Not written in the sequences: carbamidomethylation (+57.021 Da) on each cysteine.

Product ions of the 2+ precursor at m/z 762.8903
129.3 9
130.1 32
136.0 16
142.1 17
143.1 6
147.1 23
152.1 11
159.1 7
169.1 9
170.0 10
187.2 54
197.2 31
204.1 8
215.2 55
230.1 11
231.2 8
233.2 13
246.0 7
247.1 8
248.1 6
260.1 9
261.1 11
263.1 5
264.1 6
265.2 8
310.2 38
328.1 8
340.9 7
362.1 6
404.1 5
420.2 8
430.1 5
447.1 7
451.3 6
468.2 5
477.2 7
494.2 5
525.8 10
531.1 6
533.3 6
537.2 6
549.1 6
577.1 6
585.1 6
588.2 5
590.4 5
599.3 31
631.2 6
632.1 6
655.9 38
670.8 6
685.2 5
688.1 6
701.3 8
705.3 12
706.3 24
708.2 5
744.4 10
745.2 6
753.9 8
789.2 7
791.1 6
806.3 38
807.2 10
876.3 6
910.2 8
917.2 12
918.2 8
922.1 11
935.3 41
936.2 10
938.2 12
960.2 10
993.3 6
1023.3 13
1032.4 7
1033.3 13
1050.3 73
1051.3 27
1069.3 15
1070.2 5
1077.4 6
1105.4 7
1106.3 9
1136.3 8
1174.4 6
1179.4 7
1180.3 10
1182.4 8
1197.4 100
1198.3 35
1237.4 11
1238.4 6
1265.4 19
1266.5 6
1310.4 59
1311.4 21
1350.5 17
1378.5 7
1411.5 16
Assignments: 147.1 [y1] | 260.1 [y2] | 420.2 [y3] | 549.1 [y4] | 705.3 [y5] | 806.3 [y6] | 935.3 [y7] | 468.2 [y7^2] | 1050.3 [y8] | 525.8 [y8^2] | 1197.4 [y9] | 599.3 [y9^2] | 1310.4 [y10] | 655.9 [y10^2] | 1411.5 [y11] | 706.3 [y11^2] | 328.1 [b3] | 1105.4 [b9] | 1265.4 [b10] | 1378.5 [b11] | 531.1 [y4-H2O] | 688.1 [y5-NH3] | 789.2 [y6-NH3] | 917.2 [y7-H2O] | 1032.4 [y8-H2O] | 1033.3 [y8-NH3] | 1179.4 [y9-H2O] | 1180.3 [y9-NH3] | 187.2 [a2] | 447.1 [a4] | 1077.4 [a9] | 1237.4 [a10] | 1350.5 [a11] | 753.9 [precursor-H2O^2] | 807.2 [y6+i] | 936.2 [y7+i] | 1051.3 [y8+i] | 1198.3 [y9+i] | 1266.5 [b10+i] | 1311.4 [y10+i]
Potential peptides:
1. LTLFDETRECIK (confident, 99%)
Modified residues: only the fixed ones; Mass error: +0.4 ppm; Share of listed intensity explained: 58%; Observed mass: 1523.766 Da

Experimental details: Taxonomy: Plasmodium berghei anka. Sample conditions: strain: ANKA; extract: anti-HA co-immunoprecipitation. Low-resolution MS/MS; allow 0.5 m/z on fragment masses.